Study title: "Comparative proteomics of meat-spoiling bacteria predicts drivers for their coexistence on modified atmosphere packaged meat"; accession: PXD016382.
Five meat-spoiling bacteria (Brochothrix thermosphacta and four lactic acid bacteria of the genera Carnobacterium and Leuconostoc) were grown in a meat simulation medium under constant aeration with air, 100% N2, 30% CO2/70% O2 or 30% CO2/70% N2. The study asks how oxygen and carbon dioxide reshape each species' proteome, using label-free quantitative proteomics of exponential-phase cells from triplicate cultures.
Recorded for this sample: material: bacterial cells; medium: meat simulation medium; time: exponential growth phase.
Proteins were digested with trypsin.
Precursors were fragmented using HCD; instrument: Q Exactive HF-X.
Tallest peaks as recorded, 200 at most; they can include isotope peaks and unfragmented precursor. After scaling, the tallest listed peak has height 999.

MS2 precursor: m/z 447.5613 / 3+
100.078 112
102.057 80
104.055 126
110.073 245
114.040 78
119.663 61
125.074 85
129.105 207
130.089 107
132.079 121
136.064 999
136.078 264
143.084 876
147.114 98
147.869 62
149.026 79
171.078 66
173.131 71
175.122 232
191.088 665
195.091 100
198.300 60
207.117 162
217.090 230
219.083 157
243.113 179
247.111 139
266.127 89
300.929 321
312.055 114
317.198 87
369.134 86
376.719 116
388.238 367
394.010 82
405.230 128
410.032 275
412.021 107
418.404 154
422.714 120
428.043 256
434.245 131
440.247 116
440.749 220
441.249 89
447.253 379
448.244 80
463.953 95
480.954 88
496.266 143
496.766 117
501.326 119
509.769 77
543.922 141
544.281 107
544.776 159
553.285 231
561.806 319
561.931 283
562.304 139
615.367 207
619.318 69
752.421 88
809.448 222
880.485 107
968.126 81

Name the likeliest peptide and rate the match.
SMNQAGHNIAAAR (99%)

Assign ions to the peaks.
- 104.06: imm(M)
- 110.07: imm(H)
- 175.12: y1
- 191.09: a2
- 219.08: b2
- 266.13: internal AGH
- 317.20: y3
- 376.72: y7^2+
- 388.24: y4
- 405.23: y8^2+
- 440.75: y9^2+
- 441.25: y9^2+ iso1
- 496.27: y10-NH3^2+
- 496.77: y10-NH3^2+ iso1
- 501.33: y5
- 553.29: y11-NH3^2+
- 561.81: y11^2+
- 562.30: y11^2+ iso1
- 615.37: y6
- 752.42: y7
- 809.45: y8
- 880.49: y9

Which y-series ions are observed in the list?
y1, y3, y4, y5, y6, y7, y8, y9 and y11.

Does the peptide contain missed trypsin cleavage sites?
Count: 0.

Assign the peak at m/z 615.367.
At m/z 615.367 the ion is y6, which denotes the last 6 residues (NIAAAR), charge 1+.